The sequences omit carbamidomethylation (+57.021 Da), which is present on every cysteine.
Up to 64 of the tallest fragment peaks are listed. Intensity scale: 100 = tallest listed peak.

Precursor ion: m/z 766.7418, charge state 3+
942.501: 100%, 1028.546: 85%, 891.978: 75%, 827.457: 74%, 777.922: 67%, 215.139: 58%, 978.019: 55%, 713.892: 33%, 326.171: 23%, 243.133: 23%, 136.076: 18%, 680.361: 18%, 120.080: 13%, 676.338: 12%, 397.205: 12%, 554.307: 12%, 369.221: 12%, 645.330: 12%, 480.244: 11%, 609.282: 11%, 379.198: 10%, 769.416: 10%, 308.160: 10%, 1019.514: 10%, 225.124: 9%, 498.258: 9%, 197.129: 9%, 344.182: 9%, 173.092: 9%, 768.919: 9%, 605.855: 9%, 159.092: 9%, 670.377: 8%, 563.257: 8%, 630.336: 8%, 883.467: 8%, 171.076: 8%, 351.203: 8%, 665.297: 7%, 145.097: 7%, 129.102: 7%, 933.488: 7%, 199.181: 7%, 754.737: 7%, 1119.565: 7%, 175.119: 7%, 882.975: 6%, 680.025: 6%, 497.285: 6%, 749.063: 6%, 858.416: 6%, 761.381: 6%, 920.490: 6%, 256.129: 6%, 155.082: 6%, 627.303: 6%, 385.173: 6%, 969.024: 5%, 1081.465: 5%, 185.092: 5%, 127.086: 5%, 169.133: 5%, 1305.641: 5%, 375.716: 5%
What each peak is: 175.12 y1; 369.22 y3; 605.86 y10++; 670.38 y11++; 713.89 y12++; 777.92 y13++; 827.46 y14++; 891.98 y15++; 942.50 y16++; 978.02 y17++; 1028.55 y18++; 243.13 b2; 344.18 b3; 768.92 y13-H2O++; 882.98 y15-H2O++; 883.47 y15-NH3++; 933.49 y16-H2O++; 225.12 b2-H2O; 326.17 b3-H2O; 397.21 b4-H2O; 498.26 b5-H2O; 627.30 b6-H2O; 215.14 a2; 145.10 internal TA-CO; 155.08 internal TA-H2O; 173.09 internal TA; 159.09 imm. W; 769.42 y13-H2O++ iso1
Peptide: ELTATEVQSETALLTWRPPR
Confidence: 99%
Runners-up: none found
Modifications: none; Elemental formula: C101H164N28O33; Bond coverage: 11 of 19; Neutral mass: 2297.204 Da

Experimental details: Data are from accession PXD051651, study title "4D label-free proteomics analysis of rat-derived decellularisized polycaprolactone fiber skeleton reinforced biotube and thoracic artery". In terms of species, the sample is from Rattus norvegicus. Conditions of this sample: material: decellularized polycaprolactone fiber reinforced biotube. Proteins were proteolysed with trypsin. MS/MS on Orbitrap Fusion, fragmentation by HCD.